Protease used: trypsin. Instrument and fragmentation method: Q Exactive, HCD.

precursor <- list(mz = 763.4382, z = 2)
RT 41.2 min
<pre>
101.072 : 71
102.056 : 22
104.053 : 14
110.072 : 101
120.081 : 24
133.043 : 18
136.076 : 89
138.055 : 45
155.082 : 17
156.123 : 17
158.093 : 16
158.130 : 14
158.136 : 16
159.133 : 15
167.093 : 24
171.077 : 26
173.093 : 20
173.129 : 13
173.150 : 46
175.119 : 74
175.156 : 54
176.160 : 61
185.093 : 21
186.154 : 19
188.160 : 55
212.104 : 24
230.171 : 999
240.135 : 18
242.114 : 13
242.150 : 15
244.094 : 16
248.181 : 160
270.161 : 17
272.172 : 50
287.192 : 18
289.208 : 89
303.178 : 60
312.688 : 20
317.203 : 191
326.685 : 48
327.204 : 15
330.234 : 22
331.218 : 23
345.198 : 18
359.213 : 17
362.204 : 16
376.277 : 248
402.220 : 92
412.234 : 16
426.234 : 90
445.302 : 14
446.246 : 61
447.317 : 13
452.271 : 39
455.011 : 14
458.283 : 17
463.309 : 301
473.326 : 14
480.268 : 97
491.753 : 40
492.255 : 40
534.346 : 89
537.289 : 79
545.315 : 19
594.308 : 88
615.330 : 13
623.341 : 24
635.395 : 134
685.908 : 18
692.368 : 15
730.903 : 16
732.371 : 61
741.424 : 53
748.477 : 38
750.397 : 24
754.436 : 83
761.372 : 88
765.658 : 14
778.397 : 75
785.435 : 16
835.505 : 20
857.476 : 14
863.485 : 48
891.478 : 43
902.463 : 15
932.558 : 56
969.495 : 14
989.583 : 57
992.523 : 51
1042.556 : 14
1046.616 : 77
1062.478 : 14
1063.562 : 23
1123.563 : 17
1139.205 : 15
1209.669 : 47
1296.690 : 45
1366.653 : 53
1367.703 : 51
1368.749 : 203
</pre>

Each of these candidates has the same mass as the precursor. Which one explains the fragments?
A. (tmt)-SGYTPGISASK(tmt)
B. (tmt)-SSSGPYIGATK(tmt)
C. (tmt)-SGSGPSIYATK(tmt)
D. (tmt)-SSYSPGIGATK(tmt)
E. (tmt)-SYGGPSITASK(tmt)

Choice E ((tmt)-SYGGPSITASK(tmt)).

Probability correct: 0.99
Fragment matches: 136.076 (immonium Y), 212.104 (GGP internal), 230.171 (cleaved tag), 242.114 (GPS internal), 289.208 (a1), 317.203 (b1), 376.277 (y1), 445.302 (y2-H2O), 452.271 (a2), 463.309 (y2), 480.268 (b2), 534.346 (y3), 537.289 (b3), 594.308 (b4), 635.395 (y4), 748.477 (y5), 750.397 (a6), 754.436 (precursor-H2O++), 778.397 (b6), 835.505 (y6), 863.485 (a7), 891.478 (b7), 932.558 (y7), 989.583 (y8), 992.523 (b8), 1046.616 (y9), 1063.562 (b9), 1209.669 (y10)